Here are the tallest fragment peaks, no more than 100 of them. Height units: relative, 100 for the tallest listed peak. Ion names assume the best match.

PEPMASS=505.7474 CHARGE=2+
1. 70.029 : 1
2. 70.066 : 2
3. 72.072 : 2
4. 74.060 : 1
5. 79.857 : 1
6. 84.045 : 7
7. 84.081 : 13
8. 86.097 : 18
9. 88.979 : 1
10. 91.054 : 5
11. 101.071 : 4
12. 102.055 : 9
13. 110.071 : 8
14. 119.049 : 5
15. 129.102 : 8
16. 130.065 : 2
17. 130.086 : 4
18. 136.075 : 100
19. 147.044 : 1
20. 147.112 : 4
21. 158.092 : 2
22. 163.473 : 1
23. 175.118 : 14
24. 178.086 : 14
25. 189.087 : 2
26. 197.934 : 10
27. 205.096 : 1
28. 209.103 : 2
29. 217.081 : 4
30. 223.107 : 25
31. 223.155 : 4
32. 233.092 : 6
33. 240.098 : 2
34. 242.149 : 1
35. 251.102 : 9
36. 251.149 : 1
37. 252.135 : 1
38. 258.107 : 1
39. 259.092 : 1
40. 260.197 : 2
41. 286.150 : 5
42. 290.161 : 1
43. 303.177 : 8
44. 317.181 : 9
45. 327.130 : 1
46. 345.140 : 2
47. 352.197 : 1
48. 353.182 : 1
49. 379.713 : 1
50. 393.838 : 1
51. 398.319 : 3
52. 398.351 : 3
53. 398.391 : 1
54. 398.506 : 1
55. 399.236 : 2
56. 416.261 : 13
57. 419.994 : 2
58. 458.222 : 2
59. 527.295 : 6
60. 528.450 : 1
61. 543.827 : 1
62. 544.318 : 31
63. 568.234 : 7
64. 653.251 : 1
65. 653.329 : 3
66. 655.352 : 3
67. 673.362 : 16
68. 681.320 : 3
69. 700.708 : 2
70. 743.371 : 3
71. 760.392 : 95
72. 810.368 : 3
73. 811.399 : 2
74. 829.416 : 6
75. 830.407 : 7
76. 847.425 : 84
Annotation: 175.118 -> y1 +R; 303.177 -> y2 +Q; 416.261 -> y3 +L; 544.318 -> y4 +Q; 673.362 -> y5 +E; 760.392 -> y6 +S; 847.425 -> y7 +S; 251.102 -> b2 +YS; 158.092 -> y1-NH3; 286.150 -> y2-NH3; 399.236 -> y3-NH3; 527.295 -> y4-NH3; 655.352 -> y5-H2O; 743.371 -> y6-NH3; 829.416 -> y7-H2O; 233.092 -> b2-H2O; 223.107 -> a2; 189.087 -> int(SE-CO); 217.081 -> int(SE); 240.098 -> int(EQ-H2O); 242.149 -> int(QL); 258.107 -> int(EQ); 327.130 -> int(SEQ-H2O); 345.140 -> int(SEQ); 458.222 -> int(SEQL); 84.045 -> immonium E-H2O; 86.097 -> immonium L/I; 101.071 -> immonium Q; 102.055 -> immonium E; 136.075 -> immonium Y
Peptide: YSSEQLQR
Confidence: firm, 99%
Could also be: none
Modified residues: none
Molecular formula: C42H67N13O16
Calculated mass: 1009.4829 Da
Precursor error: -2.6 ppm
Residues whose order the peaks leave open: none

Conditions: The sample was sourced from Schistosoma mansoni. Peptides were produced with trypsin as the protease. Instrument: Q Exactive HF.